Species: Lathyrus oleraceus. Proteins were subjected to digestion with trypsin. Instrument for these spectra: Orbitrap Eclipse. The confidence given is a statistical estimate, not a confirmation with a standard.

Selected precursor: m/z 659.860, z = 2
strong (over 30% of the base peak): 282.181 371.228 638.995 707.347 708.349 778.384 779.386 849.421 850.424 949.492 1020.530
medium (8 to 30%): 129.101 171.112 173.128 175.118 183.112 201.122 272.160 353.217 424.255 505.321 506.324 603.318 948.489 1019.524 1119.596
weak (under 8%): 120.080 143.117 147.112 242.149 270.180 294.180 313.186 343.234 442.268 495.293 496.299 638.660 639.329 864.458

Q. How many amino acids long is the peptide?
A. 13 residues.

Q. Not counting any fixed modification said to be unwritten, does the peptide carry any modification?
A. No, there is none to report.

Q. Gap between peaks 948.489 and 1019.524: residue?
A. The match is alanine (A): gap 71.035, residue mass 71.037.

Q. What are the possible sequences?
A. VTVAVAAPSNAYR (confident)

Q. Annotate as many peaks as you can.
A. 173.128 [a2+] | 175.118 [y1+] | 183.112 [b2-H2O+] | 201.122 [b2+] | 242.149 [int(AVA)] | 270.180 [int(VAV)] | 272.160 [int(TVA)] | 282.181 [b3-H2O+] | 313.186 [int(AVAA)] | 343.234 [a4+] | 353.217 [b4-H2O+] | 371.228 [b4+] | 707.347 [y6+] | 778.384 [y7+] | 849.421 [y8+] | 948.489 [y9+] | 1019.524 [y10+]

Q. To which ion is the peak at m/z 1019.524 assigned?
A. m/z: 1019.524 | Ion: y10+ | Description: the last 10 residues (AVAAPSNAYR), charge 1+

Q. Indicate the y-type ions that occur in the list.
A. y1, y6, y7, y8, y9 and y10.

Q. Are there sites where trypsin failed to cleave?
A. Count: 0.

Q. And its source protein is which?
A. Pentatricopeptide repeat-containing protein (KIW84_070720, A0A9D4VGT8, Pisum sativum), residues 295 to 307.